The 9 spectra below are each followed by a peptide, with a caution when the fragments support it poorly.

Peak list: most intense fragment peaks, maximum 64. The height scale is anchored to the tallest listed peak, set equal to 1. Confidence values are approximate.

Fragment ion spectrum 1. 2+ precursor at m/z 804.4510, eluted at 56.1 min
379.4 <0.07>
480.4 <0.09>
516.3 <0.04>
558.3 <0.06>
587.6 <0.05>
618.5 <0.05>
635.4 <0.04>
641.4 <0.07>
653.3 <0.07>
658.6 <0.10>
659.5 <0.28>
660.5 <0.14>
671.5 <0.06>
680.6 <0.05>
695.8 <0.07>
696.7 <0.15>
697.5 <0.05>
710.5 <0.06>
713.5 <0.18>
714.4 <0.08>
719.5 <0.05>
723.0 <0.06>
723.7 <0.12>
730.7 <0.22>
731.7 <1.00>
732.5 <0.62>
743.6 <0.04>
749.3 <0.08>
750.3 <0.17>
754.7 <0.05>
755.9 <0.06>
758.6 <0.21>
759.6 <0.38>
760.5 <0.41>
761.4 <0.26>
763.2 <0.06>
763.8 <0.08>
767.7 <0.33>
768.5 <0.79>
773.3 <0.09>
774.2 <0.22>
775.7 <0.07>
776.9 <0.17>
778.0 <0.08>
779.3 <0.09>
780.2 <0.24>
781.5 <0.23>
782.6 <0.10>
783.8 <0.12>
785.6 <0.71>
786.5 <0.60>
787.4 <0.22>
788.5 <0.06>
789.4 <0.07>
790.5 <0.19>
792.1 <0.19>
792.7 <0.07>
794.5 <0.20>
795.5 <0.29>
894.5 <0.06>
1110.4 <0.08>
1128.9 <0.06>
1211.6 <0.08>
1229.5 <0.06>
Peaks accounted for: y3 +PEK(+6.02) at 379.4; y4 +T at 480.4; y7 +TTV at 781.5; y8 +I at 894.5; y13 2+ at 719.5; b12 at 1229.5; b12-H2O at 1211.6; precursor-H2O 2+ at 795.5; y7 13C at 782.6
Putative peptide: GISQTNLITTVTPEK(+6.02), toss-up
Precursor neutral mass: 1606.887 Da

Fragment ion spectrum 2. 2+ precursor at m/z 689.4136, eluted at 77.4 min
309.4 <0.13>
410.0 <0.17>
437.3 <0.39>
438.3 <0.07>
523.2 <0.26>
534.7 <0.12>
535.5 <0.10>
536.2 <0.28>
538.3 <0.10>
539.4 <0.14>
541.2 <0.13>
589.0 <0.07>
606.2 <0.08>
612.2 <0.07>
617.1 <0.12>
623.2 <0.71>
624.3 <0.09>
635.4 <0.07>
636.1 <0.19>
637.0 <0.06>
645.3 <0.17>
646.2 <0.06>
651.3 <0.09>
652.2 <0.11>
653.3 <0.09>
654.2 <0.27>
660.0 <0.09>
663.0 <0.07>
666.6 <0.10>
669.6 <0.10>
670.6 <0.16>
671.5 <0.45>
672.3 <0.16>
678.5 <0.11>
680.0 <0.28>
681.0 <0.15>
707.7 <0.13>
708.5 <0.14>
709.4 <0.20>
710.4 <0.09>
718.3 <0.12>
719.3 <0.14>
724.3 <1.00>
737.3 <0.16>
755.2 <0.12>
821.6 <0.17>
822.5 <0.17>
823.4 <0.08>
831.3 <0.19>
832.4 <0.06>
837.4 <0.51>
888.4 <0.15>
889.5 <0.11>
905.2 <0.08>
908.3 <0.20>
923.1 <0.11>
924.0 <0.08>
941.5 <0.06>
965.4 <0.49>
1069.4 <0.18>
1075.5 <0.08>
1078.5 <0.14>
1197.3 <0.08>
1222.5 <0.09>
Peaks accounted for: y3 +QQR(+6.02) at 437.3; y4 +V at 536.2; y5 +S at 623.2; y6 +T at 724.3; y7 +I at 837.4; y8 +A at 908.3; y9 +G at 965.4; y10 +L at 1078.5; b6 at 541.2; b7 +I at 654.2; b8 +T at 755.2; b10 +SV at 941.5; b11 +Q at 1069.4; y5-NH3 at 606.2; b6-H2O at 523.2; b8-H2O at 737.3; y3 13C at 438.3; y5 13C at 624.3
Putative peptide: LSVLGAITSVQQR(+6.02), near certain
Molecular formula: C53[13C]6H106N18O19
Precursor neutral mass: 1376.813 Da

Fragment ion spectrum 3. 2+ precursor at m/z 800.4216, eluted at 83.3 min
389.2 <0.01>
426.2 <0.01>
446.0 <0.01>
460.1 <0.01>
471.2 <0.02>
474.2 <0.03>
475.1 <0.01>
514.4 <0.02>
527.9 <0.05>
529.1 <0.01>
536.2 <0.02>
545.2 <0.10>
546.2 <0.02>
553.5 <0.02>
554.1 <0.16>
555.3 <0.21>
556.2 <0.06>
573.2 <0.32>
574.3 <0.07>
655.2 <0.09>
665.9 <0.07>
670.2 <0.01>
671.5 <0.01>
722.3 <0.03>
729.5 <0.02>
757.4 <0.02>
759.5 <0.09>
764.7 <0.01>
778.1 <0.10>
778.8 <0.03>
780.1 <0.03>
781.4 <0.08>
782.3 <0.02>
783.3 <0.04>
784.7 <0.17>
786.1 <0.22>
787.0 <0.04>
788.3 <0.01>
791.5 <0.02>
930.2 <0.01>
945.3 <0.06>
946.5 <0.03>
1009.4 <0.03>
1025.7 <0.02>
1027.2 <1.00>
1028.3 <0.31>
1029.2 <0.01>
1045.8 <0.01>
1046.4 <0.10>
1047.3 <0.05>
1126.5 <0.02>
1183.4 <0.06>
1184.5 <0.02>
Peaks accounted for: y5 at 554.1; y6 +T at 655.2; y10 at 1027.2; y12 +GV at 1183.4; y13 2+ +F at 665.9; y14 2+ +L at 722.3; b5 at 474.2; b6 +V at 573.2; b10 at 945.3; b11 +T at 1046.4; y10-H2O at 1009.4; b6-H2O at 555.3; a6 at 545.2; b5 13C at 475.1; b6 13C at 574.3; b10 13C at 946.5; y10 13C at 1028.3; b11 13C at 1047.3; y12 13C at 1184.5
Putative peptide: GVLFGVPGAFTPGC(+57.02)SK(+6.02), near certain
Molecular formula: C67[13C]6H112N18O20S
Precursor neutral mass: 1598.829 Da

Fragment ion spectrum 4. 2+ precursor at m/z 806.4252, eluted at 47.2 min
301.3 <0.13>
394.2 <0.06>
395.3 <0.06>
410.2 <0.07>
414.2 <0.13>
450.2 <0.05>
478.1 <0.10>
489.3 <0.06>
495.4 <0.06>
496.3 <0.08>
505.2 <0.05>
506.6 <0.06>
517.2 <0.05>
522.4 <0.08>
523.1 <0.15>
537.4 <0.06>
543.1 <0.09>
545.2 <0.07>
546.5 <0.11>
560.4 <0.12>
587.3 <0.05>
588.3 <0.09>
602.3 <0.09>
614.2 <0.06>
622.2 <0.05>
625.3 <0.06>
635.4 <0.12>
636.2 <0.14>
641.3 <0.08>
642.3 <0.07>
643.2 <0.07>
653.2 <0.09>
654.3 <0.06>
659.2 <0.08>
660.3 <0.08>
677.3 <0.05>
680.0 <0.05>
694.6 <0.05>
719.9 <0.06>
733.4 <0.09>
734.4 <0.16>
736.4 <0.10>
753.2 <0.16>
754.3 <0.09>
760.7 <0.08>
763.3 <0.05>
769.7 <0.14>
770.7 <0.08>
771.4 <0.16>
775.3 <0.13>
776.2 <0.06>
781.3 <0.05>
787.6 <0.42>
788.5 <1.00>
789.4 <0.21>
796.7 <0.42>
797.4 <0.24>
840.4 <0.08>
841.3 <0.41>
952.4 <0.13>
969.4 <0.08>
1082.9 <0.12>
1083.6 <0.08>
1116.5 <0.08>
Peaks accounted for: y4 at 496.3; y7 +PTF at 841.3; y9 +NQ at 1083.6; b8 at 771.4; b11 +PTF at 1116.5; a9 at 840.4; b10-NH3 or y8-NH3 at 952.4; precursor-H2O 2+ at 797.4
Putative peptide: LGTSGLNQPTFQQSK(+6.02), toss-up
Precursor neutral mass: 1610.836 Da

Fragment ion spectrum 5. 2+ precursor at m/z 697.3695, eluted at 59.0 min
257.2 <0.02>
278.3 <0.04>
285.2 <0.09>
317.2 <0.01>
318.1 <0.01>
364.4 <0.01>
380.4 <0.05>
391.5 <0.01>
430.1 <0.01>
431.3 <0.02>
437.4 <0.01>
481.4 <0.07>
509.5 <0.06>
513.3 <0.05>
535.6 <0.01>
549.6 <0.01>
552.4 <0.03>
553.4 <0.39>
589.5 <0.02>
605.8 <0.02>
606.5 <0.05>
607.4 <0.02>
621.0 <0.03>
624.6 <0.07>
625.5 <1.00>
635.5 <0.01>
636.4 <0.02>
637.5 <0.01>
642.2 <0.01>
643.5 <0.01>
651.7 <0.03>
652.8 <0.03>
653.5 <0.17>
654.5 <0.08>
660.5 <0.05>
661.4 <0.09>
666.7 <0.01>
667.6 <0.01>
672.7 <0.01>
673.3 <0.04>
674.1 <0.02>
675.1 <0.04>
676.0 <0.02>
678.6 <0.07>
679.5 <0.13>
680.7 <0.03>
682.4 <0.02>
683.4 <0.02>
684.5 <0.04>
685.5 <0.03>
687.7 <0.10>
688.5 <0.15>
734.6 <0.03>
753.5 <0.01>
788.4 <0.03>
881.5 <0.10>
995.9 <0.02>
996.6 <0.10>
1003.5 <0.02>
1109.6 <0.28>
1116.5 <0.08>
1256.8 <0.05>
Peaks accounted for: y2 +PR(+6.02) at 278.3; y6 at 606.5; y7 +Q at 734.6; y8 +F at 881.5; y9 +D at 996.6; y10 +L at 1109.6; y11 +F at 1256.8; b2 +HF at 285.2; b4 +LD at 513.3; b5 +F at 660.5; b6 +Q at 788.4; b9 +GSA at 1003.5; b10 +I at 1116.5; y6-NH3 at 589.5; b3-H2O at 380.4; a2 at 257.2; precursor-H2O 2+ at 688.5; y6 13C at 607.4
Putative peptide: HFLDFQGSAIPR(+6.02), near certain
Molecular formula: C58[13C]6H94N18O17
Precursor neutral mass: 1392.724 Da

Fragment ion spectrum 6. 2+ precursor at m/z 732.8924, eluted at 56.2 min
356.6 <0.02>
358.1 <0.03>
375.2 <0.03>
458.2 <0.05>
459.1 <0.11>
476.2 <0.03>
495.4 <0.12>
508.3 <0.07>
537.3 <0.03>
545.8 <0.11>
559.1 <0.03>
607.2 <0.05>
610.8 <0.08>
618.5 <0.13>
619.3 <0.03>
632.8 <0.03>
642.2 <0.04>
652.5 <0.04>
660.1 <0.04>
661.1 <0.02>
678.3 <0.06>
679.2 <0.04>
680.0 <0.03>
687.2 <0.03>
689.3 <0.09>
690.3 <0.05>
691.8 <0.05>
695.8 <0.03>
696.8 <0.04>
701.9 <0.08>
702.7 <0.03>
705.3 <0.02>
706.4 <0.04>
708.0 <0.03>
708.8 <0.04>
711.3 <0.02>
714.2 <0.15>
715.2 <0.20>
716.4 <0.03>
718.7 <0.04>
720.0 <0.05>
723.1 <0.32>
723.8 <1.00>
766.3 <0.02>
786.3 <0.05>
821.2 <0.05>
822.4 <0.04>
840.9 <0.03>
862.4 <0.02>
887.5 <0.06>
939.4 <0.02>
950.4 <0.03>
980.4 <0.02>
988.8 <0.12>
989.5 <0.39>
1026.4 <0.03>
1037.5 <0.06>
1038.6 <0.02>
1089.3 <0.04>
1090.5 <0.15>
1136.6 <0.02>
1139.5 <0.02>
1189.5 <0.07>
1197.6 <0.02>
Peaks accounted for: y5 at 508.3; y6 +V at 607.2; y7 +V at 706.4; y10 +PAD at 989.5; y10 2+ at 495.4; y11 +T at 1090.5; y11 2+ at 545.8; y12 +V at 1189.5; b3 +QFV at 375.2; b4 +T at 476.2; y7-NH3 at 689.3; b3-NH3 at 358.1; b4-H2O at 458.2; b4-NH3 at 459.1; b9-H2O at 939.4; b10-H2O at 1026.4; precursor-H2O 2+ at 723.8
Putative peptide: QFVTPADVVSGNPK(+6.02), near certain
Molecular formula: C59[13C]6H103N17O21
Precursor neutral mass: 1463.770 Da

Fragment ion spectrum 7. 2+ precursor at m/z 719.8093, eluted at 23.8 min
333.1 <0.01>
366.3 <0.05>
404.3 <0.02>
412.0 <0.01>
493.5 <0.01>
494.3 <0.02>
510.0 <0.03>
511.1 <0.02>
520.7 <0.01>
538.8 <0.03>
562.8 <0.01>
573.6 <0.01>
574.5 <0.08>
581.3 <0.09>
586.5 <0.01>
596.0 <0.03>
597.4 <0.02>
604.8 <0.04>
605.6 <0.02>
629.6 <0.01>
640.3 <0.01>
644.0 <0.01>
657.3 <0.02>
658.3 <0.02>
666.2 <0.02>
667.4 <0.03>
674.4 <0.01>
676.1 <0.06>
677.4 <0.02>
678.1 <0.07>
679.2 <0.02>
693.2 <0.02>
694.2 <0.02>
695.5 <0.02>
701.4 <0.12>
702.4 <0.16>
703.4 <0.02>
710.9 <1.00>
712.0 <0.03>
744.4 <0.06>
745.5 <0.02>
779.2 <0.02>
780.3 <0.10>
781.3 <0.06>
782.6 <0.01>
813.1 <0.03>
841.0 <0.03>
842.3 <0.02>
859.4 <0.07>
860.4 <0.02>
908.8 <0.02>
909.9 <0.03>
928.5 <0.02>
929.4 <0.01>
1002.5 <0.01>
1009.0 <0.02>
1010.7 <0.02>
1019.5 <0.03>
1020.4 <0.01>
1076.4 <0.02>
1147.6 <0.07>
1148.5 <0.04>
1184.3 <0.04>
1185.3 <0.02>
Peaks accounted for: y3 +QGR(+6.02) at 366.3; y5 +SQ at 581.3; y6 +Y at 744.4; y7 +D at 859.4; y8 +C(+57.02) at 1019.5; y9 +G at 1076.4; y9 2+ at 538.8; y10 +A at 1147.6; y10 2+ at 574.5; precursor-H2O 2+ at 710.9; y6 13C at 745.5; y7 13C at 860.4; y8 13C at 1020.4; y10 13C at 1148.5
Putative peptide: QYAGC(+57.02)DYSQQGR(+6.02), near certain
Molecular formula: C52[13C]6H85N19O22S
Precursor neutral mass: 1437.604 Da

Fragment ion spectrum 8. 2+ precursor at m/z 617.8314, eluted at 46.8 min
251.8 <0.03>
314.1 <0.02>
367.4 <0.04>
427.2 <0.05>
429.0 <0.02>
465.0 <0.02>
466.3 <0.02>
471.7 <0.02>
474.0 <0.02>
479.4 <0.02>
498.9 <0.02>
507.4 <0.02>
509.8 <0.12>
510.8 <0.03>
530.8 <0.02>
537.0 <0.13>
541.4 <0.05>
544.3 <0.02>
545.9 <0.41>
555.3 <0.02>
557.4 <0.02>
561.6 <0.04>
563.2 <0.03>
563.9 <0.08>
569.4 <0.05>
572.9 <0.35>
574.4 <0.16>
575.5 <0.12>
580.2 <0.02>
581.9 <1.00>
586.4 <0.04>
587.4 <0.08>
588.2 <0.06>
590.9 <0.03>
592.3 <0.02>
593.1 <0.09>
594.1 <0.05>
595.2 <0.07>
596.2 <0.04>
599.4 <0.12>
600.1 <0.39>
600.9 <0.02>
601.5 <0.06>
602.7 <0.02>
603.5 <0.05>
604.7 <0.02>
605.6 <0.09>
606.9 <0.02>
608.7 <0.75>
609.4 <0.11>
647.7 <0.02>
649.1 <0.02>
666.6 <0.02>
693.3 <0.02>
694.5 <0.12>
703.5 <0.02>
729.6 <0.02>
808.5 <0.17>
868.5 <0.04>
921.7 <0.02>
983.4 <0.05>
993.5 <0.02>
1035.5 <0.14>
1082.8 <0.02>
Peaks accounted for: y3 +DVK(+6.02) at 367.4; y4 +V at 466.3; y6 +PM at 694.5; y7 +N at 808.5; y8 +L at 921.7; y9 +N at 1035.5; b4 at 427.2; b5 +N at 541.4; b8 +PMV at 868.5; b9 +D at 983.4; precursor-H2O 2+ at 608.7
Putative peptide: AQNLNPMVDVK(+6.02), near certain
Molecular formula: C46[13C]6H89N15O17S
Precursor neutral mass: 1233.648 Da

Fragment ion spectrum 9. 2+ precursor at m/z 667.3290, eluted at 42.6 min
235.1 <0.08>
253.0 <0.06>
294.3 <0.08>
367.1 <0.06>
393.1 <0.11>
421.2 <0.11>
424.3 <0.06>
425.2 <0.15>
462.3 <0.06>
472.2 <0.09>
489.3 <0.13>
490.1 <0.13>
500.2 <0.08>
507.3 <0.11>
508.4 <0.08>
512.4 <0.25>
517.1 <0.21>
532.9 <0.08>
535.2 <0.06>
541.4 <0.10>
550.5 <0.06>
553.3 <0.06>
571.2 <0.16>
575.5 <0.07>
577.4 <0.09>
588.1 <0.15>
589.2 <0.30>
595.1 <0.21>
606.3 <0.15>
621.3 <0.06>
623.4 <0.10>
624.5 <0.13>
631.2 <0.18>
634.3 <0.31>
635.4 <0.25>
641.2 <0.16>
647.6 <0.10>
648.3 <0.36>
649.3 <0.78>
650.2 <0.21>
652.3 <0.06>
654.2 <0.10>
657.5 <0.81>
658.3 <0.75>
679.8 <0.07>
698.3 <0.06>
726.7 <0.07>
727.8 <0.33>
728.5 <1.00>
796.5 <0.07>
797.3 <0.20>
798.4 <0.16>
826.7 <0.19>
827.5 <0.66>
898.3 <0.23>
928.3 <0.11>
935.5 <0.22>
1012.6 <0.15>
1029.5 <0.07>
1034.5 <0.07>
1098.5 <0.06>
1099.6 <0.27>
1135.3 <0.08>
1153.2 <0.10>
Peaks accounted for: y2 +IR(+6.02) at 294.3; y3 +M at 425.2; y4 +S at 512.4; y5 +E at 641.2; y6 +S at 728.5; y7 +V at 827.5; y9 +NA at 1012.6; y10 +S at 1099.6; y10 2+ at 550.5; b2 +YA at 235.1; b5 +SNA at 507.3; b6 +V at 606.3; y5-H2O at 623.4; b5-H2O at 489.3; b5-NH3 at 490.1; b6-NH3 at 589.2
Putative peptide: YASNAVSESMIR(+6.02), near certain
Molecular formula: C49[13C]6H90N16O20S
Precursor neutral mass: 1332.643 Da

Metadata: organism=Mus musculus. Proteolytic enzyme: trypsin. Instrument of acquisition: LTQ Orbitrap. Fragments were measured at unit resolution, so match them within 0.5 m/z.